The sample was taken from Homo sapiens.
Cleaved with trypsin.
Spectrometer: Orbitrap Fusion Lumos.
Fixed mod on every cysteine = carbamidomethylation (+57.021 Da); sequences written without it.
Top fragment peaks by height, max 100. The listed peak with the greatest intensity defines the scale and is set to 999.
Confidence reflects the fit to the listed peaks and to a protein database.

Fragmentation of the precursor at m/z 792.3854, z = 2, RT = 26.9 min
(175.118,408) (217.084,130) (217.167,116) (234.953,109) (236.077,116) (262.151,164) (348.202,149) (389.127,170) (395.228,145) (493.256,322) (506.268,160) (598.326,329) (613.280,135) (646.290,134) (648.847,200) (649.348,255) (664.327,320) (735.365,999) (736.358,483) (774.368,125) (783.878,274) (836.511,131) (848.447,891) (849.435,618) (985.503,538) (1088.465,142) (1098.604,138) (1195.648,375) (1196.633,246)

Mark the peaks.
735.37 (y7), 848.45 (y8), 985.50 (y9), 175.12 (y1), 1195.65 (y11), 598.33 (y11²⁺), 493.26 (y9²⁺), 664.33 (y6), 783.88 (p-NH3²⁺), 649.35 (y12²⁺+i), 648.85 (y12²⁺), 389.13 (b4), 506.27 (y4), 348.20 (internal-PLH), 1098.60 (y10)

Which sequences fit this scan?
* GDDTPLHLAASHGHR - near certain, 99%